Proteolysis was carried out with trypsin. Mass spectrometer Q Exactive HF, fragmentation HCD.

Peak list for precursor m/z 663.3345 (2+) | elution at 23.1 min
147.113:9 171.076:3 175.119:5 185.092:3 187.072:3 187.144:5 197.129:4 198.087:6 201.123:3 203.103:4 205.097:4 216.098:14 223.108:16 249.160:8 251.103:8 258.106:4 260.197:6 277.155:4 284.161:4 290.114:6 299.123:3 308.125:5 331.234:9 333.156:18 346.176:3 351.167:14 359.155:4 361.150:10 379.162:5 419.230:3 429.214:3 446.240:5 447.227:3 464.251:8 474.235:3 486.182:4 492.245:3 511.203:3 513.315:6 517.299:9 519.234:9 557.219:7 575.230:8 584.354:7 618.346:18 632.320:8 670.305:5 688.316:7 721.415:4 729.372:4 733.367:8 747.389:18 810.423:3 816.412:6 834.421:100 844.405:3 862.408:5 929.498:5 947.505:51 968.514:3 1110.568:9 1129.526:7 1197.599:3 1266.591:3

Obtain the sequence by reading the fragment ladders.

The neutral mass is 1324.654 Da for the 2+ precursor at m/z 663.3345.

y series, C-terminal residue first, counted from water plus a proton (19.018):
y1 147.113: +128.095 = K
y2 260.197: +113.084 = L/I
y3 331.234: +71.037 = A
y? 517.299: +186.065 = a gap (could be W, or A + D, or E + G, in either order)
y? 618.346: +101.047 = T
y? 747.389: +129.043 = E
y? 834.421: +87.032 = S
y? 947.505: +113.084 = L/I
y? 1110.568: +163.063 = Y
y? 1197.599: +87.031 = S
MH+ exceeds the last y ion by 128.06, corresponding to a gap (could be Q, or A + G, in either order)

b-ion series, N-terminus onward, starting at 1.007 (a proton):
b? 216.098: +215.091 = a gap (could be N + T, or Q + S, in either order)
b? 379.162: +163.064 = Y
b? 492.245: +113.083 = L/I

Together the steps give {128.06}SYLSET{186.065}ALK, with each open stretch written as its mass. Read L as L or I.

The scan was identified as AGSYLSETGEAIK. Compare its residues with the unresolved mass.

128.06 = AG (calculated 128.059)
186.065 = GE (calculated 186.064)
The peptide's calculated mass is 1324.651 Da.

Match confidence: near certain, 99%
Fragment annotation:
- 147.113: y1
- 260.197: y2
- 331.234: y3
- 517.299: y5
- 618.346: y6
- 747.389: y7
- 834.421: y8
- 947.505: y9
- 1110.568: y10
- 1197.599: y11
- 216.098: b3
- 379.162: b4
- 492.245: b5
- 729.372: y7-H2O
- 816.412: y8-H2O
- 929.498: y9-H2O
- 198.087: b3-H2O
- 361.150: b4-H2O
- 474.235: b5-H2O
- 351.167: a4
- 464.251: a5
- 187.072: int GE
- 201.123: int LS
- 223.108: int SY-CO
- 249.160: int YL-CO
- 251.103: int SY
- 258.106: int GEA
- 277.155: int YL
- 290.114: int GSY-H2O
- 308.125: int GSY
- 359.155: int TGEA